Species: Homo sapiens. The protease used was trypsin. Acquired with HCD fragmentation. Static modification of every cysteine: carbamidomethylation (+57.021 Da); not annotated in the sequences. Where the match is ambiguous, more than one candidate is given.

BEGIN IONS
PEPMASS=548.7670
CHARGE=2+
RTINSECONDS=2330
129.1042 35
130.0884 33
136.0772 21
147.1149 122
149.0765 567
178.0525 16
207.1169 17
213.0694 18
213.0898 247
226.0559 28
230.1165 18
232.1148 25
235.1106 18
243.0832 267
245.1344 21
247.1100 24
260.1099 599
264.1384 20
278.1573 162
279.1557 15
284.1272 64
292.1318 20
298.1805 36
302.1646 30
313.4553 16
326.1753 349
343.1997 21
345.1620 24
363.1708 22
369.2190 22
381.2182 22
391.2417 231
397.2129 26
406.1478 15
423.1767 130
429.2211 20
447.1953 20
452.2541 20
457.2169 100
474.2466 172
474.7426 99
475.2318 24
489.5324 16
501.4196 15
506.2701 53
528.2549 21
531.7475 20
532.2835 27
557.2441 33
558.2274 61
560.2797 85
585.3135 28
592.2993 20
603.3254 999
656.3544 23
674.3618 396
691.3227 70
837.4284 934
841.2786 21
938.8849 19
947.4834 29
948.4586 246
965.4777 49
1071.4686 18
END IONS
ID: MQYAPDLMK (prob. 0.99)
Mods: none
Intensity explained: 79%
From protein: Kelch-like protein 14 (KLHL14, Q9P2G3)
Neutral mass: 1095.519 Da
Order taken from the database: M1-Q2
Assignments: 147.1149: y1 | 278.1573: y2 | 391.2417: y3 | 506.2701: y4 | 603.3254: y5 | 302.1646: y5(2+) | 674.3618: y6 | 837.4284: y7 | 260.1099: b2 | 423.1767: b3 | 129.1042: y1-18 | 130.0884: y1-17 | 585.3135: y5-18 | 656.3544: y6-18 | 947.4834: y8-18 | 948.4586: y8-17 | 474.2466: y8-18(2+) | 243.0832: b2-17 | 406.1478: b3-17 | 232.1148: a2 | 207.1169: internal YA-28 | 213.0898: internal PD | 235.1106: internal YA | 245.1344: internal LM | 264.1384: internal QY-28 | 284.1272: internal APD | 292.1318: internal QY | 326.1753: internal PDL | 363.1708: internal QYA | 397.2129: internal APDL | 447.1953: internal YAPD | 457.2169: internal PDLM | 136.0772: Imm-Y